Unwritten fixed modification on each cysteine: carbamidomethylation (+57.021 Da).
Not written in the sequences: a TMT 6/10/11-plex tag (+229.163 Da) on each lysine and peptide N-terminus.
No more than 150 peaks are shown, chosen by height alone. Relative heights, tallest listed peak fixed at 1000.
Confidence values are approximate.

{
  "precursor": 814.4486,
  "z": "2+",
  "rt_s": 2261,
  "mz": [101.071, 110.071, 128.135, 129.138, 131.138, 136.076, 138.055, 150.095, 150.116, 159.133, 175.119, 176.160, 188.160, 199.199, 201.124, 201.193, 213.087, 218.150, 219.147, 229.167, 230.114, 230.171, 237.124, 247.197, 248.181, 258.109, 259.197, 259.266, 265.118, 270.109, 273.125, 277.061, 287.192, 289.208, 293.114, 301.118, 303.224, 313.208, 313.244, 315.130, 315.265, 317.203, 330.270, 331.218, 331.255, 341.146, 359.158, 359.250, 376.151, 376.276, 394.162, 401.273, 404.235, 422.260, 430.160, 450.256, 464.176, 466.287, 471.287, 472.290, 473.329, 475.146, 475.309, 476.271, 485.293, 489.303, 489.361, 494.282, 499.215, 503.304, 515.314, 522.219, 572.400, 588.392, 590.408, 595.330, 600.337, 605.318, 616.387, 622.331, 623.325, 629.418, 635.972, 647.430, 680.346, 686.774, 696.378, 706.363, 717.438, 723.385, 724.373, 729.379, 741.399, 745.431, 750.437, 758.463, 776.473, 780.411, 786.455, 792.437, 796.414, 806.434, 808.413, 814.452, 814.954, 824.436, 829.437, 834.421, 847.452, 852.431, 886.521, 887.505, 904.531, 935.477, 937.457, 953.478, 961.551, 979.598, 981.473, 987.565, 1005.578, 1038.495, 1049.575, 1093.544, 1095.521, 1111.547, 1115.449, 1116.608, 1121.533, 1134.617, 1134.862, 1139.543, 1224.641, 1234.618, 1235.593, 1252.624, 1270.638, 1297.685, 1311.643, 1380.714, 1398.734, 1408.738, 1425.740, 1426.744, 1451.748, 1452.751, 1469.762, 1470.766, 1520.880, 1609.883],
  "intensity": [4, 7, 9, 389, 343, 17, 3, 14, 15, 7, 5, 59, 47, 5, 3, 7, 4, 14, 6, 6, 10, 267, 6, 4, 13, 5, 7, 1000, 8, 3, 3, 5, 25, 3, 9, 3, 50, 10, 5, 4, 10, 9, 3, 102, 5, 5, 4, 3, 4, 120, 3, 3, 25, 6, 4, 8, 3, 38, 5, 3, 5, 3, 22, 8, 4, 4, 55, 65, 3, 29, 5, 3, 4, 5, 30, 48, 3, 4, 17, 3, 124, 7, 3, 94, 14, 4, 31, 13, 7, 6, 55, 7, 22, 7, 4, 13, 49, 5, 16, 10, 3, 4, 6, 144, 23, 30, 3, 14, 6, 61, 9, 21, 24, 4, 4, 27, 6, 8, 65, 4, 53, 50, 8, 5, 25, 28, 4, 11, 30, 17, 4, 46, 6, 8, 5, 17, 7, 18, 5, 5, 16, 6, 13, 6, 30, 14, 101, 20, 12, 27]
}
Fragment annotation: 101.071 [Q immonium]; 128.135 [reporter]; 129.138 [reporter]; 131.138 [reporter]; 136.076 [Y immonium]; 230.171 [intact tag]; 303.224 [a1]; 315.130 [internal QEG]; 331.218 [b1]; 341.146 [internal ETQ-H2O]; 359.158 [internal ETQ]; 359.250 [y1-NH3]; 376.151 [internal YET-H2O]; 376.276 [y1]; 394.162 [internal YET]; 466.287 [a2]; 476.271 [b2-H2O]; 489.361 [y2]; 494.282 [b2]; 522.219 [internal YETQ]; 572.400 [y3-H2O]; 590.408 [y3]; 595.330 [a3]; 605.318 [b3-H2O]; 623.325 [b3]; 629.418 [y4-H2O]; 647.430 [y4]; 696.378 [a4]; 706.363 [b4-H2O]; 724.373 [b4]; 758.463 [y5-H2O]; 776.473 [y5]; 814.452 [parent(2+)]; 814.954 [parent(2+) isotope]; 824.436 [a5]; 834.421 [b5-H2O]; 852.431 [b5]; 886.521 [y6-H2O]; 887.505 [y6-NH3]; 904.531 [y6]; 953.478 [a6]; 981.473 [b6]; 987.565 [y7-H2O]; 1005.578 [y7]; 1038.495 [b7]; 1111.547 [a8]; 1116.608 [y8-H2O]; 1121.533 [b8-H2O]; 1134.617 [y8]; 1139.543 [b8]; 1224.641 [a9]; 1234.618 [b9-H2O]; 1235.593 [b9-NH3]; 1252.624 [b9]; 1297.685 [y9]
Best candidate: TYETQEGTLK
Posterior probability: 0.99
Mods: only the fixed ones
Precursor mass error: -2.7 ppm
Bond coverage: 9 of 9
Protein: Probable amino-acid-binding protein YxeM (yxeM, P54952)
Organism: Bacillus subtilis
Observed mass: 1626.883 Da
Order not shown by the fragments: none

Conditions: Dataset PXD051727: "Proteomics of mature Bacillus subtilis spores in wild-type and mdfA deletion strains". The sample analysed here came from Bacillus subtilis PY79. Sample conditions: strain: PY79; material: mature spores; extract: high pH reversed-phase peptide fraction; fraction: 2. Protease for the digest: trypsin. The instrument was Orbitrap Fusion.